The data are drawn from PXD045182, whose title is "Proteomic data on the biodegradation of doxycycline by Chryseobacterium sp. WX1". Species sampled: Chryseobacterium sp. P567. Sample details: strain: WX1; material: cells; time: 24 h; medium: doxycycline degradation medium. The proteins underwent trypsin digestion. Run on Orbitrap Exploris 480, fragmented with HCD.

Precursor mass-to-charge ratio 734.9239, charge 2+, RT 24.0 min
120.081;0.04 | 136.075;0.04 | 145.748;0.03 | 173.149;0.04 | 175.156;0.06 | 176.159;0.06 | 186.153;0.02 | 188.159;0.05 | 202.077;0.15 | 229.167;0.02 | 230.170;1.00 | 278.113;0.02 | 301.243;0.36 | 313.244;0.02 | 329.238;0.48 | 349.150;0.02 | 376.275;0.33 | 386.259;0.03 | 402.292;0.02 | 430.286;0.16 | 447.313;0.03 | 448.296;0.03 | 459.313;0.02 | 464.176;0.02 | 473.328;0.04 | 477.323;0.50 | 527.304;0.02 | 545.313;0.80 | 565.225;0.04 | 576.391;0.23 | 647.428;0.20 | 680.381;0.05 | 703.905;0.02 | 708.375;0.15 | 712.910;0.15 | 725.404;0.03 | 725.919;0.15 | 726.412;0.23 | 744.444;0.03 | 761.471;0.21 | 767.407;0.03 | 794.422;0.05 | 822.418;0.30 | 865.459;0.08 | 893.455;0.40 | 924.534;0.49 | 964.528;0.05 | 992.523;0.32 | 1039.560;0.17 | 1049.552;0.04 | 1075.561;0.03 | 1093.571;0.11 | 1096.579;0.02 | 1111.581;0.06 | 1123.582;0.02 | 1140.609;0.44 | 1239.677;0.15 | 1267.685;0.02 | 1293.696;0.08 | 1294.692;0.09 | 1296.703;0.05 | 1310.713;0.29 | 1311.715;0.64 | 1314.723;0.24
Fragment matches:
| m/z | ion |
|---|---|
| 376.275 | y1 +K(+229.16) |
| 477.323 | y2 +T |
| 576.391 | y3 +V |
| 647.428 | y4 +A |
| 761.471 | y5 +N |
| 924.534 | y6 +Y |
| 1039.560 | y7 +D |
| 1140.609 | y8 +T |
| 329.238 | b1 +(+229.16)-V |
| 430.286 | b2 +T |
| 545.313 | b3 +D |
| 708.375 | b4 +Y |
| 822.418 | b5 +N |
| 893.455 | b6 +A |
| 992.523 | b7 +V |
| 1093.571 | b8 +T |
| 459.313 | y2-H2O |
| 744.444 | y5-NH3 |
| 1123.582 | y8-NH3 |
| 527.304 | b3-H2O |
| 1075.561 | b8-H2O |
| 301.243 | a1 |
| 402.292 | a2 |
| 680.381 | a4 |
| 794.422 | a5 |
| 865.459 | a6 |
| 964.528 | a7 |
| 725.919 | prec-H2O²⁺ |
| 726.412 | prec-NH3²⁺ |
| 278.113 | int. YN |
| 349.150 | int. YNA |
| 464.176 | int. DYNA |
| 136.075 | imm. Y |
| 230.170 | tag ion |
Peptide call: (+229.16)-VTDYNAVTK(+229.16)
Est. probability: 99%
Theoretical neutral mass: 1467.8339 Da; Bond coverage: 8 of 8; Protein: Gliding motility-associated C-terminal domain-containing protein (EU348_01685, A0A411DHS2); Protein positions: 653-661; Neutral mass: 1467.833 Da; Residues whose order the peaks leave open: none